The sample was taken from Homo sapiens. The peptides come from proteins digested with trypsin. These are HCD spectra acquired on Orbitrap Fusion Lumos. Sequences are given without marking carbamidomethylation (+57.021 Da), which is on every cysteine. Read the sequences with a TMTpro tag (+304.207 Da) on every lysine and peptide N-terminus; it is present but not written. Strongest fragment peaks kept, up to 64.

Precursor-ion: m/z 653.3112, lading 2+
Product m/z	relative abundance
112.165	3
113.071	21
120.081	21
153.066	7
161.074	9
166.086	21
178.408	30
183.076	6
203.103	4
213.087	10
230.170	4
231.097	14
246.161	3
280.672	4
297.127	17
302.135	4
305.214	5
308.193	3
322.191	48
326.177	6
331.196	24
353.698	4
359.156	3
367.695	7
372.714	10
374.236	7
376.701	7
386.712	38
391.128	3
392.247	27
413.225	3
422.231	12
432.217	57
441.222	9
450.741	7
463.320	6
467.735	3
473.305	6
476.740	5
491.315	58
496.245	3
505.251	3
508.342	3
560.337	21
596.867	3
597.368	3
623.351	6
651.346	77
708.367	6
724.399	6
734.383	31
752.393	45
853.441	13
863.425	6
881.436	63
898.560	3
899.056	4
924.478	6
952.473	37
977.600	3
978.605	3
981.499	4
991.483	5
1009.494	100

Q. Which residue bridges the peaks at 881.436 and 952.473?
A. The match is alanine (A): gap 71.037, residue mass 71.037.

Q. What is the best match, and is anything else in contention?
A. SVCTEAGMF
Probability: 0.99

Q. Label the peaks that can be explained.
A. y1 = 166.09, y2 = 297.13, b1 = 392.25, b2 = 491.32, b3 = 651.35, b4 = 752.39, b5 = 881.44, b6 = 952.47, b7 = 1009.49, b2-H2O = 473.31, b4-H2O = 734.38, b5-H2O = 863.43, b7-H2O = 991.48, a2 = 463.32, a3 = 623.35, a4 = 724.40, a5 = 853.44, a6 = 924.48, a7 = 981.50, internal-TE-CO = 203.10, internal-TE-H2O = 213.09, internal-TE = 231.10, internal-TEA = 302.14, internal-TEAG = 359.16, internal-CTE = 391.13, immonium F = 120.08, cleaved tag = 305.21

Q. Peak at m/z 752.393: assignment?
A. The annotation at m/z 752.393 is b4, which stands for the first 4 residues (SVCT), charge 1+.